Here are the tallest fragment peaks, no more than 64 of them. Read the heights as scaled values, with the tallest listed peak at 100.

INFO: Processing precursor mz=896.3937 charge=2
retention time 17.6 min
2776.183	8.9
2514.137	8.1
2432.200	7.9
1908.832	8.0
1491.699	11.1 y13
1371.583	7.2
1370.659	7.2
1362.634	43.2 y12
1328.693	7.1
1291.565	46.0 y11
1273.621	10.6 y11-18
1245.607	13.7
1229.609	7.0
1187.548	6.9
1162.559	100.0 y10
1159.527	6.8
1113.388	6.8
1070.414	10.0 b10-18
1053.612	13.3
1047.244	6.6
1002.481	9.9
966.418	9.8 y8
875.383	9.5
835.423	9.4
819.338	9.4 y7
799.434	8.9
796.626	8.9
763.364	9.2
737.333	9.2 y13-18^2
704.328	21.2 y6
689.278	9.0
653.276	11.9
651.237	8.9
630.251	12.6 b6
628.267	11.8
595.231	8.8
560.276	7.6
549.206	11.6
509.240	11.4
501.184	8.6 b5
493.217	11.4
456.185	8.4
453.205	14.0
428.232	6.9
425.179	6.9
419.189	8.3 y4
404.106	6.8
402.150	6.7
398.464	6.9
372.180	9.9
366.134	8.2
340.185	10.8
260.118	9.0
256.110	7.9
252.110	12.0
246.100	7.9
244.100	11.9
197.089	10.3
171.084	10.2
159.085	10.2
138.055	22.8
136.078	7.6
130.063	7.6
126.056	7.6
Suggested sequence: DANEAEPVFDEREGVD
Conf.: 99%
Modified residues: none; Elemental formula: C74H110N20O32; Calculated mass: 1790.7595 Da; Error: +7.4 ppm; Matched intensity: 39%; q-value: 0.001; Protein: Anion exchange protein 2 (SLC4A2, P04920); Residues: 1217-1232; Taxon: Homo sapiens; Observed mass: 1790.773 Da; Order taken from the database: D1-N3, P7-V8, E11-R12, E13-D16

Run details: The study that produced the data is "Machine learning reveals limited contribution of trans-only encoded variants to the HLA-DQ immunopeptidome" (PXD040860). Origin (species): Homo sapiens. Note that the peptides were measured with no protease digestion. The instrument used was TripleTOF 5600.